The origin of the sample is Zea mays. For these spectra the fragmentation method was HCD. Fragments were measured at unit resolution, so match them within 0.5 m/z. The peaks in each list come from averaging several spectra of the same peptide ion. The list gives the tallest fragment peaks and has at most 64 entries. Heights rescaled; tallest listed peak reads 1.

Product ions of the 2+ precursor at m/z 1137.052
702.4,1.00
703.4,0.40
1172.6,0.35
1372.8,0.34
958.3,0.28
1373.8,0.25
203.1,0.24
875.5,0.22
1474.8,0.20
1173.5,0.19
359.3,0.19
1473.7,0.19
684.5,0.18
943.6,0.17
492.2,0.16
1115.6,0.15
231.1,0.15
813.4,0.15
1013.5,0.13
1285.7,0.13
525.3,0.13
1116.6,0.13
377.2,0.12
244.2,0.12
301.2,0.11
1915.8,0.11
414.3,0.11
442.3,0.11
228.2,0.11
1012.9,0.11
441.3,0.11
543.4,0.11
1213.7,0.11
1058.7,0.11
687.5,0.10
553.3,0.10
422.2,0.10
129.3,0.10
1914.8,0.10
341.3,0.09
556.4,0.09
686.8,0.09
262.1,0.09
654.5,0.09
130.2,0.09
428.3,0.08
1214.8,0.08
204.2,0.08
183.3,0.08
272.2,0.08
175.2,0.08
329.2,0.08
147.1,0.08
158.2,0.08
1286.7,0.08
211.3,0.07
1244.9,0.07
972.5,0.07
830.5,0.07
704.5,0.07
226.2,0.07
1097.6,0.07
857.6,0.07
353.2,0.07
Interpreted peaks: 147.1 -> y1 | 262.1 -> y2 | 377.2 -> y3 | 492.2 -> y4 | 702.4 -> y6 | 830.5 -> y7 | 943.6 -> y8 | 1058.7 -> y9 | 1115.6 -> y10 | 1172.6 -> y11 | 1285.7 -> y12 | 1372.8 -> y13 | 1473.7 -> y14 | 958.3 -> y19++ | 231.1 -> b2 | 359.3 -> b3 | 543.4 -> b5 | 687.5 -> b7 | 244.2 -> y2-H2O | 684.5 -> y6-H2O | 1097.6 -> y10-H2O | 341.3 -> b3-H2O | 525.3 -> b5-H2O | 203.1 -> a2 | 428.3 -> a4 | 813.4 -> y7-NH3 or y16-H2O++ | 703.4 -> y6 M+1 | 1116.6 -> y10 M+1 | 1173.5 -> y11 M+1 | 1286.7 -> y12 M+1 | 1373.8 -> y13 M+1 | 1474.8 -> y14 M+1
Peptide: MVQPSSGITSLGGDLQPLDDDK (secure)
Elemental formula: C95H157N25O37S | Calculated mass: 2272.0893 Da | Matched intensity: 67%